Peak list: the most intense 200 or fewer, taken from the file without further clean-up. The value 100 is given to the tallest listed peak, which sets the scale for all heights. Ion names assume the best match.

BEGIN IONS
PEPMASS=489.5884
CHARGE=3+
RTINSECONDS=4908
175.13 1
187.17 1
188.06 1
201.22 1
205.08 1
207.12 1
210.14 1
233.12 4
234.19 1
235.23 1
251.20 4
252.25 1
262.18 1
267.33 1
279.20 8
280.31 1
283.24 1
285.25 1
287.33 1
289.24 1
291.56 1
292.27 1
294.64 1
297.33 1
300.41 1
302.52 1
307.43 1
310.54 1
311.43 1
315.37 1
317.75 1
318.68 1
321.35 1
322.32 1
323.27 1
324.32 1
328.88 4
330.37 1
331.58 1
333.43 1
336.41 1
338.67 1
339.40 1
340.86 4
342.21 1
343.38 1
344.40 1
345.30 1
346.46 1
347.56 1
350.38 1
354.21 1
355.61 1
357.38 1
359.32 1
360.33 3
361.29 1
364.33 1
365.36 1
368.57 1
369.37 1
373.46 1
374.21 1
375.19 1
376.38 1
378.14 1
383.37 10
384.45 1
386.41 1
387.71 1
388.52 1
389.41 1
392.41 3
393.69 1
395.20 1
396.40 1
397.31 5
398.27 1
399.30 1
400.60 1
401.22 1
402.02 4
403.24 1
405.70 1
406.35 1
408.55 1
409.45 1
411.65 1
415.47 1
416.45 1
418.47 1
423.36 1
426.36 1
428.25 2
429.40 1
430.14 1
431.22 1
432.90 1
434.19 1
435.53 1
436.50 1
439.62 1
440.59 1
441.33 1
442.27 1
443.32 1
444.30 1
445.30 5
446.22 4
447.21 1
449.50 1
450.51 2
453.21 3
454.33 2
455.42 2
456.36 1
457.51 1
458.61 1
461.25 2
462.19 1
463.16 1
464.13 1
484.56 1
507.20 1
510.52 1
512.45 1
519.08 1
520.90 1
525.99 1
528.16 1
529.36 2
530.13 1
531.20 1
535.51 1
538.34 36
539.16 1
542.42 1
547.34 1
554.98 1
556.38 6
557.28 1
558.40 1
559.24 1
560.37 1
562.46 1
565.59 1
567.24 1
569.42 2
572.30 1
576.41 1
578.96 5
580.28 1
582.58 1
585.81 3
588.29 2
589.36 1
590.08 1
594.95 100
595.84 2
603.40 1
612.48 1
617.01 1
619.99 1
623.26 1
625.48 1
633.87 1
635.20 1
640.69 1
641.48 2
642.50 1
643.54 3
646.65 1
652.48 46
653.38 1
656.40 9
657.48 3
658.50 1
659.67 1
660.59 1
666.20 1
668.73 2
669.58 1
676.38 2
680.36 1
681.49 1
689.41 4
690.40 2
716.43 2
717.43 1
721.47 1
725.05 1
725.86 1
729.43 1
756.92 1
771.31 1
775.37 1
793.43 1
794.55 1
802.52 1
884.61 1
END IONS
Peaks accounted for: y3 360.33, y5 588.29, y6 689.41, y7++ 402.02, y8++ 445.30, y10++ 538.34, y11++ 594.95, y12++ 652.48, b2 279.20, b3 392.41, y12-H2O++ 643.54, a2 251.20, y3 iso1 361.29, y5 iso1 589.36, y6 iso1 690.40
Top hit: YDIDASLTLDGKR, very strong, 99%
Precursor error: +1.4 ppm
Backbone bonds with an ion: 8 of 12
Species: Drosophila melanogaster
Neutral mass: 1465.743 Da
Residues whose order the peaks leave open: D4-A5, L9-D10, G11-R13

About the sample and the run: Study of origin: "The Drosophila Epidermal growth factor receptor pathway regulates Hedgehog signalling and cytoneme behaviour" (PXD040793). The sample was prepared from Drosophila melanogaster. The study asks how the EGFR pathway regulates Hedgehog signalling and cytoneme behaviour in Drosophila epithelia, with a focus on the Hh co-receptor Ihog. To find Ihog-binding proteins, larvae expressing Ihog-RFP or RFP alone were lysed, the tagged proteins were pulled down with RFP-Trap beads, and the co-precipitated proteins were identified by LC-MS/MS. Sample conditions: material: whole larvae; genotype: act-Gal4, Gal80ts > UAS-Ihog-RFP; treatment: RFP-Trap pull-down of Ihog-RFP; time: 18 h transgene expression; extract: RFP-Trap immunoprecipitate. Proteolysis was carried out with trypsin. Data were collected with CID fragmentation on LTQ Orbitrap Velos. Low-resolution MS/MS; allow 0.5 m/z on fragment masses.